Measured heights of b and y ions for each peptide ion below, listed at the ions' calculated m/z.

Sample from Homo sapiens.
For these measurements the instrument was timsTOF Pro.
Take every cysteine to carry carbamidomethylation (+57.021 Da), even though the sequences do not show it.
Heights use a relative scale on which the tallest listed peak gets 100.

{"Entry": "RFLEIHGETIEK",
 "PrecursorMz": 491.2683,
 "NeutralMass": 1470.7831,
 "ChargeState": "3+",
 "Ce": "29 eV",
 "ions": [[427.238, 100, "b7^2"], [491.759, 90, "b8^2"], [398.727, 73, "b6^2"], [417.261, 73, "b3"], [389.239, 64, "y3"], [584.814, 63, "y10^2"], [542.283, 58, "b9^2"], [490.287, 45, "y4"], [796.446, 40, "b6"], [676.351, 24, "y6"], [853.468, 23, "b7"], [982.510, 23, "b8"], [546.303, 23, "b4"], [659.388, 22, "b5"]]}

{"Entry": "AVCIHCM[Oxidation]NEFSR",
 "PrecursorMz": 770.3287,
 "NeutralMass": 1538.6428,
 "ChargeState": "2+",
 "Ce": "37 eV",
 "ions": [[409.219, 100, "y3"], [581.286, 75, "b5"], [1096.430, 57, "y8"], [538.262, 38, "y4"], [888.352, 34, "b7"], [444.228, 31, "b4"], [652.305, 31, "y5"], [1209.514, 31, "y9"], [959.371, 30, "y7"], [1131.438, 29, "b9"], [331.143, 28, "b3"], [741.317, 28, "b6"], [799.340, 18, "y6"]]}

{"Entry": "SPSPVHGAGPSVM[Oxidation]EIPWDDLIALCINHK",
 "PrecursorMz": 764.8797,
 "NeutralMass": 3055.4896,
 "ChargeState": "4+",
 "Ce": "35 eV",
 "ions": [[671.329, 100, "y5"], [797.906, 93, "y13^2"], [610.790, 78, "b13^2"], [855.451, 70, "y7"], [854.448, 57, "y14^2"], [731.853, 57, "b15^2"], [790.384, 56, "b9"], [675.311, 55, "b14^2"], [284.172, 53, "y2"], [537.272, 45, "b12^2"], [918.969, 41, "y15^2"], [784.413, 40, "y6"], [487.738, 39, "b11^2"], [733.363, 37, "b8"], [968.535, 36, "y8"], [398.215, 35, "y3"], [662.326, 35, "b7"], [887.437, 35, "b10"], [511.299, 35, "y4"], [605.304, 35, "b6"], [656.340, 35, "y11^2"], [1497.752, 34, "y12"], [1073.537, 33, "b12"], [974.469, 32, "b11"], [1273.606, 30, "b24^2"], [369.177, 29, "b4"], [1081.619, 27, "y9"], [484.771, 27, "y8^2"], [1349.615, 27, "b14"], [988.446, 22, "b19^2"], [1594.805, 22, "y13"], [992.487, 20, "y16^2"], [468.245, 18, "b5"], [1311.673, 14, "y11"], [1196.646, 13, "y10"], [1220.573, 7, "b13"]]}

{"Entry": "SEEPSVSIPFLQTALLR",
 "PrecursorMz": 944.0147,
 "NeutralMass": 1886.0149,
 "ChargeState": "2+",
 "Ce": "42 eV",
 "ions": [[1058.636, 100, "y9"], [629.278, 61, "b6"], [1258.752, 37, "y11"], [573.372, 37, "y5"], [829.394, 35, "b8"], [401.287, 30, "y3"], [814.515, 29, "y7"], [926.447, 27, "b9"], [288.203, 25, "y2"], [701.430, 24, "y6"], [530.209, 23, "b5"], [1171.720, 20, "y10"], [961.583, 19, "y8"], [346.124, 17, "b3"], [443.177, 17, "b4"], [716.310, 16, "b7"], [472.324, 10, "y4"], [1357.820, 9, "y12"], [1444.852, 9, "y13"], [1314.658, 9, "b12"]]}

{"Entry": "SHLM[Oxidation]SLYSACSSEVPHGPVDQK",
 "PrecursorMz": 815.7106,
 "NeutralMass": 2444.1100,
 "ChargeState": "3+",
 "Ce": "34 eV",
 "ions": [[877.453, 100, "y8"], [1111.017, 84, "y20^2"], [225.098, 81, "b2"], [489.267, 79, "y4"], [1054.475, 68, "y19^2"], [488.764, 66, "y9^2"], [439.230, 60, "y8^2"], [640.318, 56, "y12^2"], [735.305, 45, "b13^2"], [1006.466, 40, "b9"], [485.218, 38, "b4"], [799.367, 36, "y15^2"], [784.840, 35, "b14^2"], [848.397, 34, "b7"], [596.801, 33, "y11^2"], [1085.980, 32, "b20^2"], [586.320, 32, "y5"], [980.957, 32, "y18^2"], [343.171, 31, "b6^2"], [720.333, 29, "y13^2"], [755.851, 28, "y14^2"], [1166.497, 24, "b10"], [338.182, 23, "b3"], [833.366, 23, "b15^2"], [572.250, 20, "b5"], [685.334, 18, "b6"], [1150.010, 18, "b21^2"], [643.341, 18, "y6"], [935.429, 17, "b8"], [1469.604, 15, "b13"], [1105.564, 7, "y10"], [1279.628, 7, "y12"]]}

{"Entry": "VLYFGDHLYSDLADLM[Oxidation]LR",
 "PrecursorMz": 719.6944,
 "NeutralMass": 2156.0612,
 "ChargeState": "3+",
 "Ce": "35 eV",
 "ions": [[663.342, 100, "y11^2"], [1212.593, 95, "y10"], [731.872, 77, "y12^2"], [734.387, 76, "y6"], [972.962, 75, "y16^2"], [789.385, 69, "y13^2"], [847.471, 69, "y7"], [1029.504, 65, "y17^2"], [1325.677, 62, "y11"], [424.239, 60, "y7^2"], [1049.530, 58, "y9"], [655.806, 52, "b11^2"], [945.483, 50, "b8"], [832.399, 44, "b7"], [435.238, 43, "y3"], [663.349, 43, "y5"], [817.896, 42, "y14^2"], [548.323, 36, "y4"], [376.223, 33, "b3"], [891.430, 26, "y15^2"], [962.498, 14, "y8"]]}

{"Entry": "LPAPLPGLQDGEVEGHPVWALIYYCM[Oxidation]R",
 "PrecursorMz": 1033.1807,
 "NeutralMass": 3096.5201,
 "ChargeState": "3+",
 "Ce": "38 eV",
 "ions": [[805.912, 100, "b16^2"], [1034.480, 80, "y7"], [492.318, 78, "b5"], [1032.531, 76, "b20^2"], [1145.615, 74, "b22^2"], [812.892, 69, "y12^2"], [1089.073, 69, "b21^2"], [1227.147, 68, "b23^2"], [1105.517, 66, "y8"], [955.458, 60, "y15^2"], [744.362, 57, "y11^2"], [1048.490, 57, "y17^2"], [1492.725, 57, "y26^2"], [379.234, 55, "b4"], [482.185, 54, "y3"], [211.144, 51, "b2"], [645.248, 49, "y4"], [646.392, 42, "b7"], [1360.154, 42, "y23^2"], [282.181, 40, "b3"], [1444.199, 40, "y25^2"], [1408.680, 36, "y24^2"], [997.013, 26, "b19^2"], [759.476, 24, "b8"], [1255.086, 23, "y21^2"], [1002.562, 21, "b10"], [1303.612, 13, "y22^2"], [589.371, 11, "b6"], [808.312, 11, "y5"], [903.973, 11, "b18^2"], [921.396, 10, "y6"], [1188.626, 10, "b12"]]}

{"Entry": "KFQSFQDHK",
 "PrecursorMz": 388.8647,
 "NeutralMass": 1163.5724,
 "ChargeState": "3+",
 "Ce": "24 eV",
 "ions": [[399.199, 100, "y3"], [284.172, 68, "y2"], [383.698, 52, "b6^2"], [276.171, 44, "b2"], [491.261, 44, "b4"], [761.358, 27, "y6"], [889.416, 23, "y7"], [381.182, 17, "y6^2"], [527.257, 16, "y4"]]}

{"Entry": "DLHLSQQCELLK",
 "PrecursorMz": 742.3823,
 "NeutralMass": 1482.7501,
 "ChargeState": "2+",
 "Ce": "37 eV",
 "ions": [[366.177, 100, "b3"], [1005.503, 37, "y8"], [1118.587, 24, "y9"], [479.261, 17, "b4"], [373.281, 17, "y3"], [694.352, 16, "b6"], [566.293, 15, "b5"], [662.354, 13, "y5"], [502.324, 13, "y4"], [1224.568, 13, "b10"], [1111.484, 12, "b9"], [918.471, 11, "y7"], [260.197, 10, "y2"], [822.410, 9, "b7"], [1255.646, 8, "y10"], [790.413, 7, "y6"], [982.441, 2, "b8"], [1337.652, 2, "b11"]]}

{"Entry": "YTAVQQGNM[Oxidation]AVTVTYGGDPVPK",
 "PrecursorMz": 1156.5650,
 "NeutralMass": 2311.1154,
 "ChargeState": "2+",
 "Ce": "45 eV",
 "ions": [[440.287, 100, "y4"], [669.357, 94, "y7"], [265.118, 87, "b2"], [244.166, 79, "y2"], [336.155, 59, "b3"], [563.282, 59, "b5"], [832.420, 54, "y8"], [1133.584, 50, "y11"], [1379.662, 50, "b13"], [343.234, 46, "y3"], [691.341, 46, "b6"], [862.405, 45, "b8"], [748.362, 44, "b7"], [1621.789, 44, "y16"], [933.468, 42, "y9"], [612.335, 32, "y6"], [1179.546, 28, "b11"], [1303.689, 27, "y13"], [1450.725, 26, "y14"], [435.224, 25, "b4"], [1009.441, 23, "b9"], [1080.478, 22, "b10"], [1032.536, 11, "y10"], [555.314, 10, "y5"]]}

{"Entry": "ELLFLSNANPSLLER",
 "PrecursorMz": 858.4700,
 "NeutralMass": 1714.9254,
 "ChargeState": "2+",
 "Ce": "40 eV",
 "ions": [[714.414, 100, "y6"], [503.286, 97, "b4"], [356.218, 75, "b3"], [828.457, 64, "y7"], [1213.654, 58, "y11"], [899.495, 58, "y8"], [1013.537, 54, "y9"], [304.162, 54, "y2"], [1100.569, 36, "y10"], [1360.722, 32, "y12"], [530.330, 28, "y4"], [1002.525, 28, "b9"], [703.403, 27, "b6"], [243.134, 25, "b2"], [417.246, 23, "y3"], [888.483, 22, "b8"], [616.370, 18, "b5"], [817.445, 16, "b7"], [617.362, 7, "y5"]]}